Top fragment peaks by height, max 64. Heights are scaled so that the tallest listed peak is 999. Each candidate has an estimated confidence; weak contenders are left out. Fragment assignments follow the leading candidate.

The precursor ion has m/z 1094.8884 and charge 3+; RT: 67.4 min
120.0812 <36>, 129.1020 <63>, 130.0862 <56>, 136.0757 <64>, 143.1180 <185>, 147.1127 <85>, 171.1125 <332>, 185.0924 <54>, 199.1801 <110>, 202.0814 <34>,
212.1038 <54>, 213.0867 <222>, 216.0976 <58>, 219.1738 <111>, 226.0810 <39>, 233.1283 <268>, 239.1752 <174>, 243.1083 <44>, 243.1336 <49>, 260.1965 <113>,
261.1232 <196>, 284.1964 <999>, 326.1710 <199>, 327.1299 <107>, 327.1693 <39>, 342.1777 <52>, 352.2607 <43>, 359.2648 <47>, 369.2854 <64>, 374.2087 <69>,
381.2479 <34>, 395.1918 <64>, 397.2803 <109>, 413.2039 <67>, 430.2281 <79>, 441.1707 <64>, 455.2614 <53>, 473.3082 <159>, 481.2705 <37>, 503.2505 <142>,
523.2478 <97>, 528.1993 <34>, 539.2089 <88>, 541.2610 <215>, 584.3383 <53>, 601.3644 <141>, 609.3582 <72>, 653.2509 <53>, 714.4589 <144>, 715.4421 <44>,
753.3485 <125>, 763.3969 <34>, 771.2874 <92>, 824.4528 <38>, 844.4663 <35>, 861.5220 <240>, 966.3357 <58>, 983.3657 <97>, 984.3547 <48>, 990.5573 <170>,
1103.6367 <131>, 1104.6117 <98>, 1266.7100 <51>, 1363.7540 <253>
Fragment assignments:
imm F	120.0812
y1-H2O	129.1020
y1-NH3	130.0862
imm Y	136.0757
a2	143.1180
y1	147.1127
b2	171.1125
int. PD-CO	185.0924
int. NS	202.0814
int. PN	212.1038
int. PD	213.0867
int. SQ	216.0976
int. PY-CO	233.1283
int. QN	243.1083
int. LE	243.1336
y2	260.1965
int. PY	261.1232
b3	284.1964
int. IPD	326.1710
int. DPN	327.1299
int. QNV	342.1777
y3	359.2648
a4	369.2854
int. PYL	374.2087
b4	397.2803
int. PDLS	413.2039
int. PNDN	441.1707
int. LQNV	455.2614
y4	473.3082
int. EPYL	503.2505
int. PDPND	539.2089
int. PDLSQ	541.2610
y5-NH3	584.3383
y5	601.3644
b6	609.3582
int. PDPNDN	653.2509
y6	714.4589
int. PYLEFL	763.3969
y7	861.5220
y8	990.5573
y9	1103.6367
y10	1266.7100
y11	1363.7540
Peptide call: GLLIPDLSQPDPNDNSNEPYLEFLQNVLK
Match confidence: almost certain, 99%
Mods: none
Formula: C147H228N36O49
Calculated mass: 3281.6456 Da
Share of listed intensity explained: 79%
Backbone bonds with an ion: 15 of 28
Residues the ladder does not order: G1-L2, P5-D6, L7-E18

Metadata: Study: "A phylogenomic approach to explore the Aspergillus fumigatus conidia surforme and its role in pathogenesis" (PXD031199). Conditions of this sample: material: conidial surface peptides (trypsin shaving); medium: potato dextrose agar. Peptides were produced with trypsin as the protease. The experiment used Q Exactive HF as its mass spectrometer.